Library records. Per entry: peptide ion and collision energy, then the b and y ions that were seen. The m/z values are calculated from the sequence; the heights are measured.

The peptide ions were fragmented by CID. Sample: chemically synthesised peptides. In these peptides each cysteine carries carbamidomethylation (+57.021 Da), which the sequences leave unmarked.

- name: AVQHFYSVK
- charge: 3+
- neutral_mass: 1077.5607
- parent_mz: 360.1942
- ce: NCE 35
Peak m/z | Abundance | ion
----- | ----- | -----
147.113 | 31 | y1+
167.110 | 2 | y3++
171.113 | 260 | b2+
246.181 | 13 | y2+
292.153 | 12 | b5++
299.171 | 14 | b3+
322.176 | 39 | y5++
333.213 | 58 | y3+
373.685 | 8 | b6++
390.706 | 94 | y6++
417.201 | 25 | b7++
436.230 | 26 | b4+
454.735 | 999 | y7++
466.735 | 10 | b8++
496.277 | 28 | y4+
504.269 | 280 | y8++
583.299 | 2 | b5+
643.345 | 29 | y5+
746.362 | 1 | b6+
780.404 | 4 | y6+
833.394 | 7 | b7+

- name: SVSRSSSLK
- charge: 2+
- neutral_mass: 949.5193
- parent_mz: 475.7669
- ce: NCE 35
Peak m/z | Abundance | ion
----- | ----- | -----
147.113 | 179 | y1+
187.108 | 50 | b2+
259.140 | 6 | b5++
260.197 | 68 | y2+
261.150 | 15 | y5++
274.140 | 7 | b3+
302.656 | 5 | b6++
339.201 | 9 | y6++
346.172 | 10 | b7++
347.229 | 60 | y3+
382.717 | 154 | y7++
402.714 | 27 | b8++
430.241 | 68 | b4+
432.251 | 73 | y8++
434.261 | 45 | y4+
517.273 | 33 | b5+
521.293 | 57 | y5+
604.305 | 83 | b6+
677.394 | 27 | y6+
691.337 | 338 | b7+
764.426 | 282 | y7+
804.421 | 999 | b8+
863.495 | 4 | y8+

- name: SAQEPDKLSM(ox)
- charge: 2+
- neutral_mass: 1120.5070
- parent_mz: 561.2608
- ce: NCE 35
Peak m/z | Abundance | ion
----- | ----- | -----
159.076 | 3 | b2+
166.053 | 64 | y1+
253.085 | 166 | y2+
287.135 | 65 | b3+
305.149 | 2 | y5++
353.676 | 77 | y6++
366.169 | 45 | y3+
416.178 | 447 | b4+
418.197 | 1 | y7++
435.222 | 6 | b8++
478.738 | 18 | b9++
482.226 | 448 | y8++
494.264 | 26 | y4+
513.230 | 6 | b5+
517.745 | 29 | y9++
609.291 | 22 | y5+
628.257 | 11 | b6+
706.344 | 999 | y6+
756.352 | 59 | b7+
835.387 | 263 | y7+
869.436 | 279 | b8+
956.468 | 326 | b9+
963.445 | 12 | y8+

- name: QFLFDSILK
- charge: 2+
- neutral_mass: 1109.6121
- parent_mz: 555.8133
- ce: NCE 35
Peak m/z | Abundance | ion
----- | ----- | -----
260.197 | 81 | y2+
276.134 | 88 | b2+
288.174 | 1 | y5++
361.708 | 10 | y6++
373.281 | 114 | y3+
389.218 | 79 | b3+
418.250 | 299 | y7++
460.313 | 392 | y4+
536.287 | 10 | b4+
575.340 | 999 | y5+
651.314 | 42 | b5+
722.408 | 901 | y6+
738.346 | 1 | b6+
835.492 | 332 | y7+
851.430 | 6 | b7+
964.514 | 16 | b8+
982.561 | 10 | y8+

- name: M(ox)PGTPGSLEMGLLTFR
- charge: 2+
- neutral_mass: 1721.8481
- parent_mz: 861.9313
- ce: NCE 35
Peak m/z | Abundance | ion
----- | ----- | -----
245.095 | 3 | b2+
322.187 | 26 | y2+
403.165 | 190 | b4+
423.235 | 72 | y3+
500.217 | 6 | b5+
536.319 | 88 | y4+
557.239 | 13 | b6+
612.326 | 11 | y11++
644.271 | 10 | b7+
649.403 | 46 | y5+
660.853 | 289 | y12++
706.425 | 141 | y6+
739.887 | 93 | y14++
757.355 | 36 | b8+
788.414 | 31 | y15++
837.465 | 107 | y7+
886.398 | 10 | b9+
966.508 | 97 | y8+
1017.438 | 58 | b10+
1074.459 | 15 | b11+
1079.592 | 83 | y9+
1166.624 | 16 | y10+
1187.543 | 34 | b12+
1223.645 | 41 | y11+
1300.628 | 25 | b13+
1320.698 | 999 | y12+
1401.675 | 22 | b14+
1421.746 | 43 | y13+
1478.767 | 57 | y14+
1548.744 | 15 | b15+

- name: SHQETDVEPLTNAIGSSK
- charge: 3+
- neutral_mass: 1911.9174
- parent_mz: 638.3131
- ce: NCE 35
Peak m/z | Abundance | ion
----- | ----- | -----
225.098 | 4 | b2+
234.145 | 14 | y2+
246.145 | 1 | y5++
292.127 | 1 | b5++
321.177 | 43 | y3+
338.685 | 2 | y7++
349.641 | 8 | b6++
353.157 | 2 | b3+
378.198 | 85 | y4+
389.209 | 17 | y8++
399.175 | 49 | b7++
445.751 | 13 | y9++
463.696 | 269 | b8++
482.199 | 10 | b4+
491.282 | 68 | y5+
494.277 | 999 | y10++
512.223 | 58 | b9++
558.798 | 47 | y11++
562.320 | 33 | y6+
568.765 | 106 | b10++
583.247 | 14 | b5+
608.333 | 14 | y12++
619.288 | 120 | b11++
665.846 | 3 | y13++
676.310 | 99 | b12++
676.362 | 99 | y7+
698.274 | 45 | b6+
711.828 | 104 | b13++
716.370 | 2 | y14++
768.370 | 150 | b14++
777.410 | 112 | y8+
796.881 | 61 | b15++
797.342 | 160 | b7+
840.397 | 67 | b16++
844.921 | 4 | y16++
883.913 | 17 | b17++
890.494 | 24 | y9+
926.385 | 436 | b8+
987.547 | 239 | y10+
1116.589 | 8 | y11+
1136.522 | 7 | b10+
1237.570 | 1 | b11+
1330.685 | 1 | y13+